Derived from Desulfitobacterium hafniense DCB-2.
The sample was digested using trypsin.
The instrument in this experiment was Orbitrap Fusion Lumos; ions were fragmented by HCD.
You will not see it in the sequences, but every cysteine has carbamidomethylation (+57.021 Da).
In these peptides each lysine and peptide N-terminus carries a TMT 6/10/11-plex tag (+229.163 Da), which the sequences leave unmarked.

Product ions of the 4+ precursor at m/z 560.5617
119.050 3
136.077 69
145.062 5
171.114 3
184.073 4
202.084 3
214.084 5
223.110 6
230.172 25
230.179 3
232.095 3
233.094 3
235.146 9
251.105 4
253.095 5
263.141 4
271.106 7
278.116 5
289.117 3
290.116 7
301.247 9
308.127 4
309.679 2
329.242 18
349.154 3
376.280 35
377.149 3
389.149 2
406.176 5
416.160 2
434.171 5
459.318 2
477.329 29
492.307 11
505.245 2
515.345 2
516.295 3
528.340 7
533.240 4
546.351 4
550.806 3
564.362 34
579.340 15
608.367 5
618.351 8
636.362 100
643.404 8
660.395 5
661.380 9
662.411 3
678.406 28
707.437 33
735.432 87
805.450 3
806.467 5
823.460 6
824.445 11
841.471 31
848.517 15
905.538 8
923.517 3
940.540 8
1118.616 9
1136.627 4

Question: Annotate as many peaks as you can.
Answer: y1+ at 376.28, y2+ at 477.33, y3+ at 564.36, y4+ at 678.41, y5+ at 841.47, y6+ at 940.54, b1+ at 329.24, b2+ at 492.31, b3+ at 579.34, b4+ at 636.36, b5+ at 735.43, b6+ at 848.52, b7+ at 905.54, b10+ at 1136.63, y2-H2O+ at 459.32, y3-H2O+ at 546.35, y4-H2O+ at 660.40, y4-NH3+ at 661.38, y5-H2O+ at 823.46, y5-NH3+ at 824.45, y6-NH3+ at 923.52, b4-H2O+ at 618.35, b10-H2O+ at 1118.62, a1+ at 301.25, a4+ at 608.37, a5+ at 707.44, int(SG) at 145.06, int(LG) at 171.11, int(NS-H2O) at 184.07, int(NS) at 202.08, int(SGS-H2O) at 214.08, int(YS-CO) at 223.11, int(SGS) at 232.10, int(YS-H2O) at 233.09, int(YV-CO) at 235.15, int(YS) at 251.11, int(YV) at 263.14, int(YN) at 278.12, int(GSGS) at 289.12, int(YSG-H2O) at 290.12, int(YSG) at 308.13, Y immonium at 136.08, whole tag at 230.17

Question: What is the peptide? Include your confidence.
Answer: VYSGVLGSGSYVYNSTK
Confidence: confident

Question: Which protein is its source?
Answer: Elongation factor G (fusA, B8G1W3), residues 329 to 345.

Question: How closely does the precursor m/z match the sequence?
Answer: Theoretical m/z 560.5557; mass error +10.7 ppm.

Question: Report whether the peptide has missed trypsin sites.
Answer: Missed sites: 0.